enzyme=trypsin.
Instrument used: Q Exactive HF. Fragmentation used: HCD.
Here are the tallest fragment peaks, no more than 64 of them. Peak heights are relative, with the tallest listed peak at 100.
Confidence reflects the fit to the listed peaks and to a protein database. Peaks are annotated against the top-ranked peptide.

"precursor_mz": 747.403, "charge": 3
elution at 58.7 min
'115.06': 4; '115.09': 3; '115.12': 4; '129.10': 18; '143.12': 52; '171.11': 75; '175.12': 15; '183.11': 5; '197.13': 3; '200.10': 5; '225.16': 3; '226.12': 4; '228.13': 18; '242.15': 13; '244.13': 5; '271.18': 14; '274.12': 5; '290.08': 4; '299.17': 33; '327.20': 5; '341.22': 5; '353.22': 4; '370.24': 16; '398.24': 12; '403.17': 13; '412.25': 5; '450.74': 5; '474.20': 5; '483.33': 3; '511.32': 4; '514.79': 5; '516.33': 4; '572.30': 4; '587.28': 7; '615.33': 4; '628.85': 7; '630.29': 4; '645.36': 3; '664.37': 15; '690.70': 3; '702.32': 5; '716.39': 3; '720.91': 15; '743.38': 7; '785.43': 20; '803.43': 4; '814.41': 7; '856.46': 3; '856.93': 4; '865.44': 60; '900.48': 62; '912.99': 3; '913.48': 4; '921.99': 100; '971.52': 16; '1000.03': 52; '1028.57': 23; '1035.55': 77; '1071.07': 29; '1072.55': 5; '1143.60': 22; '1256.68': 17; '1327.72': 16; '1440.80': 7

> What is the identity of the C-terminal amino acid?
The residue is arginine (R).

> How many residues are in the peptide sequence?
It contains 21 residues.

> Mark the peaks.
143.12 -> a2 | 171.11 -> b2 | 175.12 -> y1 | 200.10 -> internal AAG | 228.13 -> internal AGV | 242.15 -> b3 | 244.13 -> internal DK | 271.18 -> a4 | 274.12 -> internal LC(cam) | 290.08 -> internal C(cam)E | 299.17 -> b4 | 341.22 -> internal AGVL | 370.24 -> a5 | 398.24 -> b5 | 403.17 -> internal LC(cam)E | 450.74 -> y8²⁺ | 474.20 -> internal C(cam)ELA | 483.33 -> a6 | 511.32 -> b6 | 514.79 -> y9²⁺ | 572.30 -> y10²⁺ | 628.85 -> y11²⁺ | 645.36 -> y5 | 664.37 -> y12²⁺ | 690.70 -> y19³⁺ | 716.39 -> y6 | 720.91 -> y13²⁺ | 785.43 -> y14²⁺ | 803.43 -> y7 | 856.93 -> y15-NH3²⁺ | 865.44 -> y15²⁺ | 900.48 -> y8 | 912.99 -> y16-H2O²⁺ | 913.48 -> b9 | 921.99 -> y16²⁺ | 971.52 -> y17²⁺ | 1000.03 -> y18²⁺ | 1028.57 -> y9 | 1035.55 -> y19²⁺ | 1071.07 -> y20²⁺ | 1143.60 -> y10 | 1256.68 -> y11 | 1327.72 -> y12 | 1440.80 -> y13

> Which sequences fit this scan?
VAAGVLC(cam)ELALDKPSAEIIDR
Confidence in the match: high, 99%